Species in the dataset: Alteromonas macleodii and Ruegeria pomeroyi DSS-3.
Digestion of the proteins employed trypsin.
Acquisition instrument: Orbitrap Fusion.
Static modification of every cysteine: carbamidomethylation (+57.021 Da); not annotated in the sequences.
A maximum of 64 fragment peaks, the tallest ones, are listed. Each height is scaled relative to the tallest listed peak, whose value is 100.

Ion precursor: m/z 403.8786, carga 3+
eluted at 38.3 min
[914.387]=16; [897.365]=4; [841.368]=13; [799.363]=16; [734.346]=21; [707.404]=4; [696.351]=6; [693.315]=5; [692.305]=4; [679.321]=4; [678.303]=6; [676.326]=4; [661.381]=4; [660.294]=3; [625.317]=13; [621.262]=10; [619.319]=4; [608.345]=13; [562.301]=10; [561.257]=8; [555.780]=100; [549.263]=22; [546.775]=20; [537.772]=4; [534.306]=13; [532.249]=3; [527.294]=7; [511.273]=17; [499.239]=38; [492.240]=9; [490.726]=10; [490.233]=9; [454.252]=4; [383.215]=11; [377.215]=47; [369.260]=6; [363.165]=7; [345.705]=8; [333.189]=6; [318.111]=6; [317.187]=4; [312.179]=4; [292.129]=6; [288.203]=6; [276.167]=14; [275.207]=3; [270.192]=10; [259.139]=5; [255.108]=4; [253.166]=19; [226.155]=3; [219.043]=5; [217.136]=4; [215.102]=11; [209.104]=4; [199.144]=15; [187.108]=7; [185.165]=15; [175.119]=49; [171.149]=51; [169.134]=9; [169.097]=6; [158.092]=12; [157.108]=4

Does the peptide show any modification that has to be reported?
No reportable modification.

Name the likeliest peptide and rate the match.
1. VLRYEGDTTR (99%)

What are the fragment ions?
* 157.108 = y1-H2O
* 158.092 = y1-NH3
* 175.119 = y1
* 185.165 = a2
* 259.139 = y2-NH3
* 270.192 = int LR
* 276.167 = y2
* 369.260 = b3
* 377.215 = y3
* 490.233 = y8-H2O++
* 490.726 = y8-NH3++
* 492.240 = y4
* 499.239 = y8++
* 546.775 = y9-H2O++
* 549.263 = y5
* 555.780 = y9++
* 562.301 = int LRYE
* 660.294 = y6-H2O
* 678.303 = y6
* 841.368 = y7

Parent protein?
Pseudouridine synthase (rluA, Q5LN20, Ruegeria pomeroyi), residues 139 to 148.

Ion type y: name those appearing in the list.
y1, y2, y3, y4, y5, y6, y7, y8 and y9.